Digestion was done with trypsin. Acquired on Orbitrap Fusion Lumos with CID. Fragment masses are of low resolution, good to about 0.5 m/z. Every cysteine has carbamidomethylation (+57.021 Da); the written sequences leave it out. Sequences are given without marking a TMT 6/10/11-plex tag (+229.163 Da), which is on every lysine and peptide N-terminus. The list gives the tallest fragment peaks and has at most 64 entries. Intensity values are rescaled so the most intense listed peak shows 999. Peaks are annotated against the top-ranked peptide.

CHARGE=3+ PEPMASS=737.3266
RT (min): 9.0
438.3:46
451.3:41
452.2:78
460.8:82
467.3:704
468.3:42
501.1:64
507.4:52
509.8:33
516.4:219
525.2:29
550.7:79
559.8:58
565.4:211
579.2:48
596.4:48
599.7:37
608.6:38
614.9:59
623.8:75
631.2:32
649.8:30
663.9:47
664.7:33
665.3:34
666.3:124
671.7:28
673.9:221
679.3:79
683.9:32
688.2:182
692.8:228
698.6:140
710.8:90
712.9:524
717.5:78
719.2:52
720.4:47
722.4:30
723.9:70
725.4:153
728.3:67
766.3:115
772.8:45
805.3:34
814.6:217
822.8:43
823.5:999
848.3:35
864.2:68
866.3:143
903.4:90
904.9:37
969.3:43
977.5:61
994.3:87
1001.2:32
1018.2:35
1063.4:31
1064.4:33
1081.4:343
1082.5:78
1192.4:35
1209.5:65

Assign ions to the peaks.
451.3 [y3 +FER], 579.2 [y4 +Q], 666.3 [y5 +S], 866.3 [y7 +EA], 994.3 [y8 +Q], 1081.4 [y9 +S], 1209.5 [y10 +Q], 673.9 [y11++ +H], 823.5 [y14++ +PSD], 864.2 [b6], 565.4 [b8++ +HQ], 772.8 [b12++], 719.2 [y6-H2O], 848.3 [y7-H2O], 467.3 [b3-H3PO4], 766.3 [b6-H3PO4], 903.4 [b7-H3PO4], 452.2 [b7-H3PO4++], 516.4 [b8-H3PO4++], 559.8 [b9-H3PO4++], 623.8 [b10-H3PO4++], 688.2 [b11-H3PO4++], 723.9 [b12-H3PO4++], 969.3 [b16-H3PO4++], 468.3 [b3-H3PO4 isotope], 1082.5 [y9 isotope]

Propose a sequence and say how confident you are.
PGT[Phospho]PSDHQSQEASQFER - 0.95

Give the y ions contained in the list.
y3, y4, y5, y7, y8, y9, y10, y11 and y14.

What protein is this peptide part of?
GRB10-interacting GYF protein 2 (GIGYF2, Q6Y7W6), residues 380 to 396.

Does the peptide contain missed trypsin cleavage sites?
Zero missed sites.

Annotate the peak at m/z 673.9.
Ion: y11++. m/z: 673.9. Corresponds to the last 11 residues (HQSQEASQFER), charge 2+.